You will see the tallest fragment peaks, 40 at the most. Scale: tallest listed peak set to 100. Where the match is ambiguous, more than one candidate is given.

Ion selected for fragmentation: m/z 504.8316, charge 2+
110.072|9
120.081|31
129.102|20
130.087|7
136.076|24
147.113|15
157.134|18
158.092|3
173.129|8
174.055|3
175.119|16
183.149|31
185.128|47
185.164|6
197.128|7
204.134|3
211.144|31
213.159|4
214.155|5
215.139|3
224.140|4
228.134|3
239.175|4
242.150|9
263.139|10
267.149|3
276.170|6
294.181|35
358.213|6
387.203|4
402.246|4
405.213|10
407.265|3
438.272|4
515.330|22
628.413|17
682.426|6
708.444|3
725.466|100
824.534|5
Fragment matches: 175.119 -> y1 | 402.246 -> y3 | 515.330 -> y4 | 628.413 -> y5 | 725.466 -> y6 | 824.534 -> y7 | 185.128 -> b2 | 158.092 -> y1-17 | 708.444 -> y6-17 | 157.134 -> a2 | 183.149 -> PL-28 internal | 197.128 -> VP internal | 211.144 -> PL internal | 228.134 -> LN internal | 438.272 -> PLLN internal
Hits:
1) LAVPLLNIR (confidence 99%)
Formula: C47H85N13O11 | Precursor mass error: -0.5 ppm | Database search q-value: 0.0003 | Measured neutral mass: 1007.649 Da

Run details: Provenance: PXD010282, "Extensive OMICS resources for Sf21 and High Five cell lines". The study covers Spodoptera frugiperda and Trichoplusia ni. Recorded for this sample: strain: Sf21; material: cells; extract: tryptic peptides, high pH reversed-phase prefractionated; method: MaxQuant Andromeda peak list, HCD FTMS. Protease used: trypsin. The peak lists were processed by MaxQuant, which moves fragments of known charge to their 1+ m/z.